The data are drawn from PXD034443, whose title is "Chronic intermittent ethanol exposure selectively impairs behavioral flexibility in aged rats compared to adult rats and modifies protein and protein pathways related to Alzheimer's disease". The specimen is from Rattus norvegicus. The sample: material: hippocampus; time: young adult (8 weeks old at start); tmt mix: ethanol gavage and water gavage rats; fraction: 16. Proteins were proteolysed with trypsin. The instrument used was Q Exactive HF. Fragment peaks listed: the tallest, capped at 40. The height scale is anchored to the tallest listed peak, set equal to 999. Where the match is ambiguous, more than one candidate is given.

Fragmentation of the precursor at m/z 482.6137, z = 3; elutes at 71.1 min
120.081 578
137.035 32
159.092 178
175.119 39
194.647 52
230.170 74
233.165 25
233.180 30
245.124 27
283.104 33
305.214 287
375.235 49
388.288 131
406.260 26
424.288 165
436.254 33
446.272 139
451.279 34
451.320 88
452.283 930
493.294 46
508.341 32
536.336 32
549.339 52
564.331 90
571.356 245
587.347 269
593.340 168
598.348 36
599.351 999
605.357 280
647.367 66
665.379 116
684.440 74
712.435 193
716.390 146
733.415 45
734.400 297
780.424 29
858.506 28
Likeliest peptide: [+304.2071]-FFLEN[-17.0265]GK[+304.2071] (75%)
Measured neutral mass: 1444.819 Da
Explained peaks:
451.320,y1 +K[+304.2071]
508.341,y2 +G
605.357,y3 +N[-17.0265]
734.400,y4 +E
452.283,b1 +[+304.2071]-F
599.351,b2 +F
712.435,b3 +L
587.347,y3-H2O
716.390,y4-H2O
424.288,a1
571.356,a2
684.440,a3
120.081,imm(F)
305.214,whole tag